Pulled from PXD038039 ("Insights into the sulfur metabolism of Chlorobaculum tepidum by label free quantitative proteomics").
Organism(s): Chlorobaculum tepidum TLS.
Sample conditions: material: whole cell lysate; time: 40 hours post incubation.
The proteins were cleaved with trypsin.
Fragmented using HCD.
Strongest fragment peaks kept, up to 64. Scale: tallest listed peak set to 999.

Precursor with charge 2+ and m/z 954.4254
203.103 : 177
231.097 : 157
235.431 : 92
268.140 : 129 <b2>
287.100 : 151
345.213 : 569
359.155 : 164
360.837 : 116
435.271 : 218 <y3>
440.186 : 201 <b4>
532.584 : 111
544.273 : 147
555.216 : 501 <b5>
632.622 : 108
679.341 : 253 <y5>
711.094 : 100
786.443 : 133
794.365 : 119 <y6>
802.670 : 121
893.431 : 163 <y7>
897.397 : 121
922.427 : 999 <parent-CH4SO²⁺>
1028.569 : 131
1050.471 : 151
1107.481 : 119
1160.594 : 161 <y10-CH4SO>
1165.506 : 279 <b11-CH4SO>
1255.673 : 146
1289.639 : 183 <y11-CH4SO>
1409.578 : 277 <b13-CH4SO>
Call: (-17.03)-QRGDDEAM(+15.99)IVDEDFLR (0.90)
PTMs: cyclisation to pyroglutamate on the N-terminus and oxidation on M8 | Elemental formula: C79H122N22O31S | Precursor error: -0.2 ppm | Share of listed intensity explained: 55% | Organism: Chlorobaculum tepidum | Neutral mass: 1906.836 Da | Residues whose order the peaks leave open: Q1-R2, G3-D4, E6-I9, E12-D13, F14-R16